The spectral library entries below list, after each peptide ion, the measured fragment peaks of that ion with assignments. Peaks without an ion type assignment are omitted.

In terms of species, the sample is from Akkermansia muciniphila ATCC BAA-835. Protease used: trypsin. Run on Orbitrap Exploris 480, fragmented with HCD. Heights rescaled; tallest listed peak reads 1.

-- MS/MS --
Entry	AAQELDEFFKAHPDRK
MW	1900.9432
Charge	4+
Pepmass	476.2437
Mass	norm. int.	Annotation
101.07	0.18	Q immonium
110.07	0.19	H immonium
115.09	0.65	a2
120.08	0.26	F immonium
129.10	1.00	y1-H2O
143.08	0.29	b2
258.15	0.27	y4(2+)
426.24	0.12	y7(2+)
463.90	0.13	y11(3+)
499.78	0.29	y8(2+)
501.60	0.19	y12(3+)
515.29	0.64	y4
573.31	0.41	y9(2+)
628.82	0.11	y10-H2O(2+)
637.83	0.27	y10(2+)
652.35	0.20	y5
695.35	0.60	y11(2+)
723.39	0.23	y6
751.89	0.20	y12(2+)
816.40	0.15	y13(2+)
Confidence in the match: confident